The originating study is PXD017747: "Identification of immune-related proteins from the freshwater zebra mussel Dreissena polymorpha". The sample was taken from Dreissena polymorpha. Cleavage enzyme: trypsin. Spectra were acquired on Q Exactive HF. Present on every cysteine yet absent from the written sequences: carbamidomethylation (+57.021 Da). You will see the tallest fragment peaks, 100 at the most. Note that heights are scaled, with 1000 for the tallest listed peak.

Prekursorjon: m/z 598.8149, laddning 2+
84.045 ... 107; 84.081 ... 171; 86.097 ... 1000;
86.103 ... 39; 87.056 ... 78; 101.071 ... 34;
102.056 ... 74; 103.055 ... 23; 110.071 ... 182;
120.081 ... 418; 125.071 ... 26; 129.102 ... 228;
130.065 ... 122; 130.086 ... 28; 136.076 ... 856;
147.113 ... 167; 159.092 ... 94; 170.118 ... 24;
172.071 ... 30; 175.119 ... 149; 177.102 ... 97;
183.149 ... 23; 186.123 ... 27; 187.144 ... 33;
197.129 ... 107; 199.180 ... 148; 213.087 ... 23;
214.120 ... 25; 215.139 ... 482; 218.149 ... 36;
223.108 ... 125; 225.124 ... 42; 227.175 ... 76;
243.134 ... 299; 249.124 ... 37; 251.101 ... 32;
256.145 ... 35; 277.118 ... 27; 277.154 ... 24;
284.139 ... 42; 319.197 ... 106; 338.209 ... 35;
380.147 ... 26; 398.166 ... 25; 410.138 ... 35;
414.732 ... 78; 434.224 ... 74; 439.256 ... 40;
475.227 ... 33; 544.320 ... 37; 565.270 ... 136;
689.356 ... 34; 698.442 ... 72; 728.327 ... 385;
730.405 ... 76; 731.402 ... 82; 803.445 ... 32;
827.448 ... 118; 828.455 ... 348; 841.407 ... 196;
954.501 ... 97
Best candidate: ELLLYMDTAK, confident
Modified residues: none
Calculated monoisotopic mass: 1195.6159 Da
Precursor mass error: -0.5 ppm
Intensity explained: 63%
Bonds covered: 8 of 9
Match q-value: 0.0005
Neutral mass: 1195.615 Da
Marked peaks: 147.113: y1; 218.149: y2; 319.197: y3; 434.224: y4; 565.270: y5; 728.327: y6; 841.407: y7; 954.501: y8; 243.134: b2; 129.102: y1-18; 130.086: y1-17; 225.124: b2-18; 338.209: b3-18; 102.056: a1; 215.139: a2; 199.180: internal-LL-28; 227.175: internal-LL; 277.154: internal-LY; 410.138: internal-YMD; 84.045: E-18 immonium; 84.081: K-17 immonium; 86.097: L/I immonium; 136.076: Y immonium